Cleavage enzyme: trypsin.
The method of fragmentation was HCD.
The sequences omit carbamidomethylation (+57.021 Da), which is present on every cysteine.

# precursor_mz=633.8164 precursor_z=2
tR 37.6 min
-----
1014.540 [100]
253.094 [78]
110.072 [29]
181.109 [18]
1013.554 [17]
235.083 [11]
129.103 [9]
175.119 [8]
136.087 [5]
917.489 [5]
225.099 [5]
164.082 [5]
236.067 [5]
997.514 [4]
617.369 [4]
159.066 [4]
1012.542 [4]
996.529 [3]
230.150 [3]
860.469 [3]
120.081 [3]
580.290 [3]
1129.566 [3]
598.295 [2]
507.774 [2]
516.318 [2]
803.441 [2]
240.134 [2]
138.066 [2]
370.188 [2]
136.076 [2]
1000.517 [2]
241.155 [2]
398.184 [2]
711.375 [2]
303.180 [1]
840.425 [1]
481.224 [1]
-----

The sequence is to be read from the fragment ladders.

Precursor m/z 633.8164, charge 2+, neutral mass 1265.618 Da.

y ions, from the C-terminus, starting at water plus a proton (19.018):
y1 175.119: +156.101 = R
y? 516.318: +341.199 = a gap that this step does not resolve
y? 617.369: +101.051 = T
y? 803.441: +186.072 = W
y? 860.469: +57.028 = G
y? 917.489: +57.020 = G
y? 1014.540: +97.051 = P
y? 1129.566: +115.026 = D
The whole peptide (MH+) lies 137.06 above the last y ion, matching H

The steps fix HDPGGWT[341.199 Da]R, where a mass stands for residues that they leave open.

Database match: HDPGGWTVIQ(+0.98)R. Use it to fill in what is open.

341.199: VIQ(+0.98), 341.195 by calculation
The peptide's calculated mass is 1265.615 Da.

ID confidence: near certain
Peaks accounted for: 175.12 y1; 516.32 y4; 617.37 y5; 803.44 y6; 860.47 y7; 917.49 y8; 1014.54 y9; 507.77 y9++; 1129.57 y10; 253.09 b2; 996.53 y9-H2O; 997.51 y9-NH3; 235.08 b2-H2O; 225.10 a2; 398.18 int(PGGW); 110.07 immonium H